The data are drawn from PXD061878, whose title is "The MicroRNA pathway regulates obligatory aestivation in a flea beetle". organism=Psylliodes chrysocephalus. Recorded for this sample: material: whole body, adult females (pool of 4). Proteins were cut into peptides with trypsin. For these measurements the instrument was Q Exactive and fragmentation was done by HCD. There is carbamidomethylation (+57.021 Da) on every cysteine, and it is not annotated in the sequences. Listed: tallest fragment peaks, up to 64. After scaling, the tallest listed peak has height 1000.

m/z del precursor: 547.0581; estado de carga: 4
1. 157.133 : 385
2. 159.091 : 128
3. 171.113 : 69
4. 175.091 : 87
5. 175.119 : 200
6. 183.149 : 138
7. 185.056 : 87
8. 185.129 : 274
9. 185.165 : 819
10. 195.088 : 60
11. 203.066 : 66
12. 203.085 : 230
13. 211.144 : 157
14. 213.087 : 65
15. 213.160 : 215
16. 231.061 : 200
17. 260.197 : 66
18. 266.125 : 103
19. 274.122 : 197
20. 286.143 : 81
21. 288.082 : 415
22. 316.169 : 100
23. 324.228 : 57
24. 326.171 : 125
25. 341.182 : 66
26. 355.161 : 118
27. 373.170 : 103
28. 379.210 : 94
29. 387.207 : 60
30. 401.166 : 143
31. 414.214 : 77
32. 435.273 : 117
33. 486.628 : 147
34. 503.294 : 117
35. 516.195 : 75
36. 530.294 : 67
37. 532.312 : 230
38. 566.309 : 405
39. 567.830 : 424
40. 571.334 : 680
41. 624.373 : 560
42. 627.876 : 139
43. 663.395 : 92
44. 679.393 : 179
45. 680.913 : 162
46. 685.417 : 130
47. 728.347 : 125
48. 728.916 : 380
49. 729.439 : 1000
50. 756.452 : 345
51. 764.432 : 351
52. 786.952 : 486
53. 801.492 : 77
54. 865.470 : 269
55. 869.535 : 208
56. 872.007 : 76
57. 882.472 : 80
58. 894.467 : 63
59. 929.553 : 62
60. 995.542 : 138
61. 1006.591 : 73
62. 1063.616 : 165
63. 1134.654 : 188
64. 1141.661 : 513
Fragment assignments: {"y1": 175.119, "y3": 435.273, "y5": 685.417, "y6": 756.452, "y7": 869.535, "y8": 1006.591, "y9": 1063.616, "y9^2": 532.312, "y10": 1134.654, "y10^2": 567.830, "y11^2": 624.373, "y12^2": 680.913, "y13^2": 729.439, "y13^3": 486.628, "y14^2": 786.952, "y16^2": 872.007, "b2": 213.160, "b7": 728.347, "a2": 185.165, "int. LA-CO": 157.133, "int. GI": 171.113, "int. PL-CO": 183.149, "int. LA": 185.129, "int. GH": 195.088, "int. DN[Deamidated]-CO": 203.066, "int. PL": 211.144, "int. DP": 213.087, "int. DN[Deamidated]": 231.061, "int. AGH": 266.125, "int. DN[Deamidated]G": 288.082, "int. PLL": 324.228, "int. IDP": 326.171, "int. LAGH": 379.210, "int. DN[Deamidated]GI": 401.166}
Candidates:
  LVDN[Deamidated]GIDPLLAGHIAHLFIR - 95%
Calculated mass: 2184.2055 Da | Mass error: -1.0 ppm | Cleavages seen: 14 of 19 | From protein: Glutamate--cysteine ligase (PSYICH_LOCUS5878, A0A9P0CSK8) | Species: Psylliodes chrysocephalus | Measured neutral mass: 2184.203 Da | Residues whose order the peaks leave open: L1-V2, D3-N4, G5-I6, H16-L17, F18-I19